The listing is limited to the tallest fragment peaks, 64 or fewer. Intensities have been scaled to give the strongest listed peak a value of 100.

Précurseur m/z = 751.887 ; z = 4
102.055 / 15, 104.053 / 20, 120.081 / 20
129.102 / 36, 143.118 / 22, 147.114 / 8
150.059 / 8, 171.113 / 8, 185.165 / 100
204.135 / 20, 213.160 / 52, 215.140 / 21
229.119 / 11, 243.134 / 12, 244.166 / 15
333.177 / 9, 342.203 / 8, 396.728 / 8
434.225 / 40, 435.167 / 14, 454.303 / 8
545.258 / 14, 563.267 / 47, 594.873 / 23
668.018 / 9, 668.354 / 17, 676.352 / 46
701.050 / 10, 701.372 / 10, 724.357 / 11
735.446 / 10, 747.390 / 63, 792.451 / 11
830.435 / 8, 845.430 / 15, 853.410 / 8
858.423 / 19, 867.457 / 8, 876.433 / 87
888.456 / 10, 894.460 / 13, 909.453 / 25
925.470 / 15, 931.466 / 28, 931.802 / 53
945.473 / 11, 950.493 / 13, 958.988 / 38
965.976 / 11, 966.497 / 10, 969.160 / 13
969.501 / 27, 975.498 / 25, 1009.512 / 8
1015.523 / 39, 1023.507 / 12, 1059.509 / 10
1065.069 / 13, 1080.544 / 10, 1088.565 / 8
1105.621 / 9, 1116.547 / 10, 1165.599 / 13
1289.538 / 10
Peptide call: VLEESLKELDDKKMEELVEALETEGK (confidence 0.99)
Modifications: none
Matched intensity: 69%
Bond coverage: 16 of 25
Protein match: Glycine--tRNA ligase (glyS, Q6M0Q7)
Residues: 384-409
Taxon: Methanococcus maripaludis
Residues the ladder does not order: S5-D11, K12-E15
Annotation: imm. E at 102.055, imm. M at 104.053, y1-H2O at 129.102, y1 at 147.114, a2 at 185.165, y2 at 204.135, b2 at 213.160, int. LE-CO at 215.140, int. LD at 229.119, int. LE at 243.134, y3 at 333.177, b3 at 342.203, y4 at 434.225, y5-H2O at 545.258, y5 at 563.267, y6 at 676.352, y7 at 747.390, y22 3+ at 845.430, y8-H2O at 858.423, y15 2+ at 867.457, y8 at 876.433, y23 3+ at 888.456, b15 2+ at 894.460, y24 3+ at 931.466, y24 3+ M+1 at 931.802, b16 2+ at 958.988, y25 3+ at 969.160, y25 3+ M+1 at 969.501, y9 at 975.498, b17 2+ at 1015.523

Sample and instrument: Organisms in this study: Nitratidesulfovibrio vulgaris str. Hildenborough and Methanococcus maripaludis S2. Experimental condition: treatment: monoculture; material: whole cells; medium: CCMA medium, anaerobic, 37 °C; time: stationary phase. Digestion of the proteins employed trypsin. MS/MS on Orbitrap Exploris 480, fragmentation by HCD.